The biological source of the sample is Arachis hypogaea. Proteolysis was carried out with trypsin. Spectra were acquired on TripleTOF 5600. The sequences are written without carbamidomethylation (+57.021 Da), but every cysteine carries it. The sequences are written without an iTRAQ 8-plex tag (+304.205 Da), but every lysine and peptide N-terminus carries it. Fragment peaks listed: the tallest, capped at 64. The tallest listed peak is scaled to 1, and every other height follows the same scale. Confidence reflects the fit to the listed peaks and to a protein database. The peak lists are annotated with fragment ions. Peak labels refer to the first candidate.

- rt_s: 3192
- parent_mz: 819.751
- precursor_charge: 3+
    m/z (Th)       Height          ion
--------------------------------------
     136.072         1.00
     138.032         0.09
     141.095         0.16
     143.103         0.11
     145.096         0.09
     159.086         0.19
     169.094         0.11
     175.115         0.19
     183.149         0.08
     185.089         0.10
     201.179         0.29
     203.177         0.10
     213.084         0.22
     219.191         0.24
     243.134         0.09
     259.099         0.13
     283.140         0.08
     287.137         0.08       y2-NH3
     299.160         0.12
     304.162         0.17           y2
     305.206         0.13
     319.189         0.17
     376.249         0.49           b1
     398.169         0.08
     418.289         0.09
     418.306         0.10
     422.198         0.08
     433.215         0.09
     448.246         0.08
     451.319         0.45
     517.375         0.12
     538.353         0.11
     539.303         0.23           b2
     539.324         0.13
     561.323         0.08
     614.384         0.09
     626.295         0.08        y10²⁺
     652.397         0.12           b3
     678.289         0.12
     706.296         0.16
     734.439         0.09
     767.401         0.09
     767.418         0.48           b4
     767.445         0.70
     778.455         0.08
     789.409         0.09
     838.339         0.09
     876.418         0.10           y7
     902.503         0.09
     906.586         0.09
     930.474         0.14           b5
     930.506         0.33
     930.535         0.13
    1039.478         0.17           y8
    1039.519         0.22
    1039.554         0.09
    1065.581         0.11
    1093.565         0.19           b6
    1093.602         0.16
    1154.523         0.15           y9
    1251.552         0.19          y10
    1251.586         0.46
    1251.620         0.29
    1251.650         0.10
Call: AYLDYYLPDYSGWLEER
Chance of being right: 99%
Molecular formula: C109[13C]7H161N24[15N]O34 | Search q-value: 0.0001 | Protein match: Tetraspanin-3 (Ahy_A08g039278, A0A445BVT2) | Organism: Arachis hypogaea | Neutral mass: 2456.231 Da